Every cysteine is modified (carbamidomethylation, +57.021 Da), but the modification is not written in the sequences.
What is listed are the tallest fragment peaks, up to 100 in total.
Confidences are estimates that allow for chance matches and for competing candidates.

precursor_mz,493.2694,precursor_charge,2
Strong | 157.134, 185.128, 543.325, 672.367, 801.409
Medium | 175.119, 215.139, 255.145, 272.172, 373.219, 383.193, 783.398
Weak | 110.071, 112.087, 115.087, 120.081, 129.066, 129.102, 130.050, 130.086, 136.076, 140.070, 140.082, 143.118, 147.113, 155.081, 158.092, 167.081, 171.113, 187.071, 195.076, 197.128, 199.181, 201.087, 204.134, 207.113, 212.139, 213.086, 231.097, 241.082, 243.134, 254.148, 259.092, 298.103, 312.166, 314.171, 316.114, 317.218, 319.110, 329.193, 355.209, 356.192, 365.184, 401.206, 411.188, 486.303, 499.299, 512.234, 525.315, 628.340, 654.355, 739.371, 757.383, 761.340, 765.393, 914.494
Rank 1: ALEEGITPR
Probability correct: 0.99
Precursor error: +0.2 ppm | Intensity explained: 84% | Bonds covered: 8 of 8 | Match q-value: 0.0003 | Measured neutral mass: 984.524 Da | Order not shown by the fragments: none
Fragment ions:
mz,ion
112.087,R-NH3 immonium
143.118,internal-GI-CO
157.134,a2
158.092,y1-NH3
171.113,internal-GI
175.119,y1
185.128,b2
187.071,internal-EG
197.128,internal-IT-H2O
215.139,internal-IT
231.097,internal-EE-CO
241.082,internal-EE-H2O
243.134,internal-LE
255.145,y2-NH3
259.092,internal-EE
272.172,y2
298.103,internal-EEG-H2O
314.171,b3
316.114,internal-EEG
355.209,y3-H2O
356.192,y3-NH3
373.219,y3
401.206,y7++
486.303,y4
525.315,y5-H2O
543.325,y5
654.355,y6-H2O
672.367,y6
783.398,y7-H2O
801.409,y7
914.494,y8

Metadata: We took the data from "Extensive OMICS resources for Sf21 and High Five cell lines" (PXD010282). Organisms in this study: Spodoptera frugiperda and Trichoplusia ni. Protein digestion was performed with trypsin. These are deconvoluted peaks, so an ion of higher charge, the precursor included, can appear at its 1+ m/z.